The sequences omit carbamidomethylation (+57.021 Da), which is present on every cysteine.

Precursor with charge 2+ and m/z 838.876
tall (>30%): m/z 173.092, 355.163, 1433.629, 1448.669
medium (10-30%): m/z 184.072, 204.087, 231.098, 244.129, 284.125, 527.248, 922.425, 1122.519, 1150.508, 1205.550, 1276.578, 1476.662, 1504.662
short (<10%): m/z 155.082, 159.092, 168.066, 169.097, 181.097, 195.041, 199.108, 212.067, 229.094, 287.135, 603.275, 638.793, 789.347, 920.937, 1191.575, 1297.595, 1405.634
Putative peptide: NNPCFRYPTPGEAPG (probable, 90%)
Formula: C73H105N21O23S
Bond coverage: 6 of 14
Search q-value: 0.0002
Protein match: Phospholipid-transporting ATPase ABCA1 (Abca1, P41233)
Organism: Mus musculus
Order not fixed by the main ion series: P3-C4, F5-R6, Y7-T9, P10-E12, P14-G15
Fragment assignments:
173.092 y2
244.129 y3
527.248 y6
1191.575 y11
1448.669 y13
229.094 b2
789.347 b6
1150.508 b9
1433.629 b12
1504.662 b13
155.082 y2-H2O
355.163 y4-H2O
212.067 b2-NH3
1122.519 a9
1405.634 a12
1476.662 a13
169.097 int AP
181.097 int PT-H2O
199.108 int PT
284.125 int PGE

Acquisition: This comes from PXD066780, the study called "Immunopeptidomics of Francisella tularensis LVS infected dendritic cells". The peptides were measured without protease digestion. The data come from Q Exactive.